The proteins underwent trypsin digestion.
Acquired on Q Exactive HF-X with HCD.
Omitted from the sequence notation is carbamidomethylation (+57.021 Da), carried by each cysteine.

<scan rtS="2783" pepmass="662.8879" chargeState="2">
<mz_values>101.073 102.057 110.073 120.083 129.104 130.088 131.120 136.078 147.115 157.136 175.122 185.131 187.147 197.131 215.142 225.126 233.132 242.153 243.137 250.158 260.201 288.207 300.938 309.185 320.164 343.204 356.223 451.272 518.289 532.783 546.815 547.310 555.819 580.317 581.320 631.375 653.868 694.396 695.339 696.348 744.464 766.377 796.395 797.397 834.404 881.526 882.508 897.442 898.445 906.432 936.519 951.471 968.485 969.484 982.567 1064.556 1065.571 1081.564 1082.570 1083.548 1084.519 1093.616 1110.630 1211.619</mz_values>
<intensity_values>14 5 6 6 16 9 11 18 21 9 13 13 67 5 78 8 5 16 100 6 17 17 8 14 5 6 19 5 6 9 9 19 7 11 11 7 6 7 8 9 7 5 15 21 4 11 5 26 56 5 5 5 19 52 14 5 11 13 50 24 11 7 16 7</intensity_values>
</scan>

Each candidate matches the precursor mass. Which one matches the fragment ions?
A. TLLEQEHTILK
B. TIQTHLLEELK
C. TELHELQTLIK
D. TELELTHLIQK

Choice B (TIQTHLLEELK).

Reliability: very high, 99%
Annotated peaks: 101.073 is immonium Q; 102.057 is immonium E; 110.073 is immonium H; 129.104 is y1-H2O; 130.088 is y1-NH3; 147.115 is y1; 187.147 is a2; 197.131 is b2-H2O; 215.142 is b2; 260.201 is y2; 343.204 is b3; 518.289 is y4; 546.815 is y9-H2O++; 547.310 is y9-NH3++; 555.819 is y9++; 581.320 is b10-NH3++; 631.375 is y5; 694.396 is b6; 744.464 is y6; 881.526 is y7; 936.519 is b8; 982.567 is y8; 1065.571 is b9; 1110.630 is y9
Likely also present: LELATTDEYIR, charge 2, m/z 662.35; its peaks: 175.122 is y1; 243.137 is b2; 288.207 is y2; 356.223 is b3; 451.272 is y3; 580.317 is y4; 796.395 is y6; 897.442 is y7; 968.485 is y8; 1081.564 is y9